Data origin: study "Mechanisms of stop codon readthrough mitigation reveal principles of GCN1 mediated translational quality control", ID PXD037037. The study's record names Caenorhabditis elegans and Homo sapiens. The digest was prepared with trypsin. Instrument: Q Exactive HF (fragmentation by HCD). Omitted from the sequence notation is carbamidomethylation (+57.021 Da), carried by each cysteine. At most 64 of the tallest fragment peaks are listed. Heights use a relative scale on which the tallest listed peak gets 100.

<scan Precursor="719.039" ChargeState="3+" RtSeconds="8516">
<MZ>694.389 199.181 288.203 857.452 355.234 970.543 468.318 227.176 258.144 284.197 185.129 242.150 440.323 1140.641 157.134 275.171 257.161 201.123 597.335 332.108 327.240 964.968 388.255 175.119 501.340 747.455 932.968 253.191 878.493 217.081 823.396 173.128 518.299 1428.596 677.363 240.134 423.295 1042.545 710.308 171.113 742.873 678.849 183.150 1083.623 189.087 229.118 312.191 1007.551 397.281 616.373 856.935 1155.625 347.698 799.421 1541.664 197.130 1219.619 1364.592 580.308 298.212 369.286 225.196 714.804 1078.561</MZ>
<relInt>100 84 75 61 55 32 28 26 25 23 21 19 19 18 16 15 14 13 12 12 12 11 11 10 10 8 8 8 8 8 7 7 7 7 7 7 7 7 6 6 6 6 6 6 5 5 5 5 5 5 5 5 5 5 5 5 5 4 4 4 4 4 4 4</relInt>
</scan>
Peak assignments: 275.17 y2 +QK; 388.26 y3 +L; 501.34 y4 +L; 616.37 y5 +D; 1219.62 y10; 678.85 y11^2 +H; 742.87 y13^2 +GA; 856.94 y15^2 +DL; 964.97 y17^2 +SE; 227.18 b2 +LL; 799.42 b8; 257.16 y2-H2O; 258.14 y2-NH3; 1042.55 y9-CH4SO; 1155.63 y10-CH4SO; 932.97 y17-CH4SO^2; 199.18 a2; 242.15 internal LGA; 332.11 internal SED; 355.23 internal LLQ
Sequence: LLSEDLGAHLM(ox)DVEDLLQK, probability 99%
PTMs: oxidation on M11
Elemental formula: C93H155N23O33S
Monoisotopic mass: 2154.0878 Da
Cleavages seen: 9 of 18
Protein match: Spectrin beta chain (unc-70, E0AHA7)
Measured neutral mass: 2154.095 Da
Residues the ladder does not order: S3-E4, D5-L6, G7-A8, L10-E14, Q18-K19